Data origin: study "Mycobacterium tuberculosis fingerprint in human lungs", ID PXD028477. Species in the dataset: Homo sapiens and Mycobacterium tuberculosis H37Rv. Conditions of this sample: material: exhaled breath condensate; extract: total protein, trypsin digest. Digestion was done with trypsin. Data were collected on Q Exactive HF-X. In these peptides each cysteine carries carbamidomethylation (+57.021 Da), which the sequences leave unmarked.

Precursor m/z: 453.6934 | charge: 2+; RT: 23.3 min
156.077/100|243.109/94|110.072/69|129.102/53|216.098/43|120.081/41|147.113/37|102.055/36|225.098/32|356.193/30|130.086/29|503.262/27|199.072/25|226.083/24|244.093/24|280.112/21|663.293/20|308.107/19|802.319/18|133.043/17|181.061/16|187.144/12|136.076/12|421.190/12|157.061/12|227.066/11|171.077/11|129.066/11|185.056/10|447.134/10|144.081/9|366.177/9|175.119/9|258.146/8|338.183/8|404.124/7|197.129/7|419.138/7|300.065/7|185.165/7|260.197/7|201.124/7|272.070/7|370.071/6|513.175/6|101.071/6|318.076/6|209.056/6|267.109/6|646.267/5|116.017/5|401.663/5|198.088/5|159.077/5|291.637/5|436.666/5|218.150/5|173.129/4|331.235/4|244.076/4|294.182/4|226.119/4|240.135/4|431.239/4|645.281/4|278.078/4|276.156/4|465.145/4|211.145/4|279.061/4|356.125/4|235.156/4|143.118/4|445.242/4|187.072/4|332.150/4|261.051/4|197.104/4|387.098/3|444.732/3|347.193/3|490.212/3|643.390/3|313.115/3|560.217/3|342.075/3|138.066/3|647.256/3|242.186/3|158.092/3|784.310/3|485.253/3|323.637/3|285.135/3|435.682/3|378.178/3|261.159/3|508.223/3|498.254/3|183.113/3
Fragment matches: y1 at 156.08, y2 at 243.11, y3 at 356.19, y4 at 503.26, y5 at 663.29, y5²⁺ at 332.15, b2 at 244.09, b3 at 404.12, y1-H2O at 138.07, y2-H2O at 225.10, y3-H2O at 338.18, y4-H2O at 485.25, y5-H2O at 645.28, b2-H2O at 226.08, b2-NH3 at 227.07, b3-NH3 at 387.10, b5-H2O at 646.27, b5-NH3 at 647.26, a2 at 216.10, int LS-CO at 173.13, int LS-H2O at 183.11, int LS at 201.12, int FL at 261.16, int CF-CO at 280.11, int CF at 308.11, int CFL at 421.19, int CFLS at 508.22, Imm-E at 102.06, Imm-H at 110.07, Imm-F at 120.08, Imm-C(cam) at 133.04
Rank 1: NECFLSH [0.98]
PTMs: only the fixed ones; Theoretical neutral mass: 905.3702 Da; Intensity explained: 57%; Taxon: Bos taurus; Neutral mass: 905.372 Da; Cleavage: one end was not made by the enzyme